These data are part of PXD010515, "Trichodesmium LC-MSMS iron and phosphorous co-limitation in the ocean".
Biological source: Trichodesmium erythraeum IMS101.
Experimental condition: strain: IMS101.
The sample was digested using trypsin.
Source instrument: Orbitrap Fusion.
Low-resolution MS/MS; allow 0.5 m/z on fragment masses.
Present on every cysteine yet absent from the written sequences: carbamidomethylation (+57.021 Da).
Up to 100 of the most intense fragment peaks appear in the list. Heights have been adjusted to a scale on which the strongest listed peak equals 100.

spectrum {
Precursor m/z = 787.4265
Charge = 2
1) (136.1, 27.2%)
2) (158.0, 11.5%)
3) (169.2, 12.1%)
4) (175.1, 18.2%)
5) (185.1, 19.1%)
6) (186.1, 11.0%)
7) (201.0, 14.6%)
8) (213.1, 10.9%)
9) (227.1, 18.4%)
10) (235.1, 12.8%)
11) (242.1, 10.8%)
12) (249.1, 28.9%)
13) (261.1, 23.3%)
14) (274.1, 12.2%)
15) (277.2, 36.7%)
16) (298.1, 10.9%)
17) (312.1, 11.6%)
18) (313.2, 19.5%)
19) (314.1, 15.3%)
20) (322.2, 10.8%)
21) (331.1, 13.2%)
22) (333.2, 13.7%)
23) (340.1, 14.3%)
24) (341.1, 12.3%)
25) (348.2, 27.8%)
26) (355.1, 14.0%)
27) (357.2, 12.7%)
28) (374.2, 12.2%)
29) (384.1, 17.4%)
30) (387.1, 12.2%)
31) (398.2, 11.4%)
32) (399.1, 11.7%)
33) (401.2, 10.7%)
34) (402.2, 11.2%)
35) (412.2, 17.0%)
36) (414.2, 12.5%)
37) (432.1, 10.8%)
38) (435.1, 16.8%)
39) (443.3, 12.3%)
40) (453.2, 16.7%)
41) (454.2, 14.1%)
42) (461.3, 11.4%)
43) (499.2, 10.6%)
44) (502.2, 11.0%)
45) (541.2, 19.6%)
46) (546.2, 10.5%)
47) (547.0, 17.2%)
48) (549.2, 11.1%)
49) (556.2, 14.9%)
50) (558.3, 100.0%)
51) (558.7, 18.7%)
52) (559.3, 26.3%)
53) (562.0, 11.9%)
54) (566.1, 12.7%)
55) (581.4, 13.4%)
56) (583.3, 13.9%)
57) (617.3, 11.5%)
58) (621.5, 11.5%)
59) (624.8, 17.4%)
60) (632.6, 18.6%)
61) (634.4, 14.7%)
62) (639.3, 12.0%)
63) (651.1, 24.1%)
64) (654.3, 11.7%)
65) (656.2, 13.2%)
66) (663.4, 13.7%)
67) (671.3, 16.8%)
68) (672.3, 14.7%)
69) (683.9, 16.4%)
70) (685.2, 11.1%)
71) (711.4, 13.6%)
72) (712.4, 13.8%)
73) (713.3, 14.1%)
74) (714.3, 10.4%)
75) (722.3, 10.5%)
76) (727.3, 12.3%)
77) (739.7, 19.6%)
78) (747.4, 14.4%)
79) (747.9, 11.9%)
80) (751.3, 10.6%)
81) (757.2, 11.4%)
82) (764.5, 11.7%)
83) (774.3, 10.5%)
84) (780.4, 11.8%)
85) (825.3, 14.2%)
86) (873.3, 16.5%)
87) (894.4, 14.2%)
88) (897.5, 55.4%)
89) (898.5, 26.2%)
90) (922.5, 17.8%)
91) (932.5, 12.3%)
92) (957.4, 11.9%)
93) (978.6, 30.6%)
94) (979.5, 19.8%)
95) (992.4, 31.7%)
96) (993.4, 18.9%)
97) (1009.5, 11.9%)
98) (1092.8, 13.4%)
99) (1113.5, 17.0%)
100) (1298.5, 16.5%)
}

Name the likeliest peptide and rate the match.
IYALSEPEIPSINK
P(correct): 99%

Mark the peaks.
y5 = 558.3, y8 = 897.5, b2 = 277.2, a2 = 249.1, b3 = 348.2, Y immonium = 136.1, y8 isotope = 898.5, y2 = 261.1, y10 or b10 = 1113.5, y6 = 671.3, b4-H2O or y4-H2O = 443.3, y3 = 374.2, y9-NH3 = 1009.5, y4 or b4 = 461.3

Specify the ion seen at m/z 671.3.
m/z 671.3, ion y6, the last 6 residues (IPSINK), charge 1+.

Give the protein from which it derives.
HTH OST-type domain-containing protein (Tery_3928, Q10XR5), residues 268 to 281.